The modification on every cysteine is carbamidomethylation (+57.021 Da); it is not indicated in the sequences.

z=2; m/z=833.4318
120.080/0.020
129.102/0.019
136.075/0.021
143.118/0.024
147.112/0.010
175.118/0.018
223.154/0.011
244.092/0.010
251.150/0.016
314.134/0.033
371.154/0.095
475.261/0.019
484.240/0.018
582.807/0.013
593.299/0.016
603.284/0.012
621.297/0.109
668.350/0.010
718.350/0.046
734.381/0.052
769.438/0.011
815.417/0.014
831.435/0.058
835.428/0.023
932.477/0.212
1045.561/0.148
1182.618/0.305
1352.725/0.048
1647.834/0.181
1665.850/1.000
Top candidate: [Formyl]-VGEGIHLTLNENSVR (85%); or anything else (15%)
Mods: formylation on the N-terminus
Elemental formula: C70H116N22O25
Calculated monoisotopic mass: 1664.8482 Da
Error: +0.5 ppm
Explained intensity: 88%
Cleavages seen: 9 of 14
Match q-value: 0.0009
From protein: Outer membrane protein OmpA (SAMN05444388_103241, A0A1M5KWV7)
Species: Flavobacterium johnsoniae
Neutral mass: 1664.849 Da
Residues the ladder does not order: V1-E3, N10-E11, N12-V14
What each peak is:
120.080/0.020 (unknown)
129.102/0.019 (unknown)
136.075/0.021 (unknown)
143.118/0.024 (unknown)
147.112/0.010 (unknown)
175.118/0.018 (y1)
223.154/0.011 (internal-IH-CO)
244.092/0.010 (internal-NE)
251.150/0.016 (internal-IH)
314.134/0.033 (b3)
371.154/0.095 (b4)
475.261/0.019 (y4)
484.240/0.018 (b5)
582.807/0.013 (y10-H2O^2)
593.299/0.016 (a6)
603.284/0.012 (b6-H2O)
621.297/0.109 (b6)
668.350/0.010 (y12-NH3^2)
718.350/0.046 (y6)
734.381/0.052 (b7)
769.438/0.011 (unknown)
815.417/0.014 (unknown)
831.435/0.058 (y7)
835.428/0.023 (b8)
932.477/0.212 (y8)
1045.561/0.148 (y9)
1182.618/0.305 (y10)
1352.725/0.048 (y12)
1647.834/0.181 (unknown)
1665.850/1.000 (parent)

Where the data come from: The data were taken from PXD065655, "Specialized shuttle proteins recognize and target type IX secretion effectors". Taxon: Flavobacterium johnsoniae. Recorded for this sample: strain: CJ1827 (streptomycin-resistant derivative of ATCC 17061); material: cell lysate; medium: Casitone Yeast Extract (CYE); extract: anti-GFP co-immunoprecipitation after DSSO cross-linking. Protease for the digest: trypsin. Recorded on Q Exactive Plus. Charge deconvolution was applied to those fragments whose charge was readable.